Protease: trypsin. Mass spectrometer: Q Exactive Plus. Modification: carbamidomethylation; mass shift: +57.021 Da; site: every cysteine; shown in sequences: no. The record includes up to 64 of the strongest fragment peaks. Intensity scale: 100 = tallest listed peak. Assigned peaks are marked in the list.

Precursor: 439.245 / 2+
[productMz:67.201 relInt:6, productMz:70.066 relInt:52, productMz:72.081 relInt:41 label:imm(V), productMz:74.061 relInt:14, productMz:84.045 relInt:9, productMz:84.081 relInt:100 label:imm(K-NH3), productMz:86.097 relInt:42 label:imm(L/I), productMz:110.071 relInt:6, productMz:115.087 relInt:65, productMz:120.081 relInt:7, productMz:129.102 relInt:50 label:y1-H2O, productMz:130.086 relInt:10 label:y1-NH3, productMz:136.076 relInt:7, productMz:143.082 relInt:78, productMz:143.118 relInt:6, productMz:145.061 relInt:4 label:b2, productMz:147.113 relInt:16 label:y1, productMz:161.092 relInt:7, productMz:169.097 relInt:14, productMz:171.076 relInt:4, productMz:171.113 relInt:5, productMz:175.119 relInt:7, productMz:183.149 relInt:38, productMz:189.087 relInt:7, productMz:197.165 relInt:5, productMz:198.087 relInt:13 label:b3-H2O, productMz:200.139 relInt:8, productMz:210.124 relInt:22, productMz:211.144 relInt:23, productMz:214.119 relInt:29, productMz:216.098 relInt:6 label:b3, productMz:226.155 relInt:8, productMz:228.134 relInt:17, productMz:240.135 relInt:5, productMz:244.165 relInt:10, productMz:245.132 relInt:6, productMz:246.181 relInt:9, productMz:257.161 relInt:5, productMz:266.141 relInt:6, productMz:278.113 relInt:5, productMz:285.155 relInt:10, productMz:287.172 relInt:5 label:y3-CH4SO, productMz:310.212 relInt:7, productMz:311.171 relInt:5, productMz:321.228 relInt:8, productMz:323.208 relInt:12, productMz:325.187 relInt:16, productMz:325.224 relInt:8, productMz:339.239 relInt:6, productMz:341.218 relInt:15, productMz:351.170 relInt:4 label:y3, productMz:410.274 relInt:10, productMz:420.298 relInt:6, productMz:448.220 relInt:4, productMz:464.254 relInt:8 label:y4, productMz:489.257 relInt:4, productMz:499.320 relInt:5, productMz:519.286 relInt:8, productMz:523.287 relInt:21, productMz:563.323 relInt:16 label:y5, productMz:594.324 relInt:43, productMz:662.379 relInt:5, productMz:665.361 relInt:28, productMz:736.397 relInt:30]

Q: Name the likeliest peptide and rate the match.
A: {"GSAVVLM[Oxidation]GK": "secure, 99%"}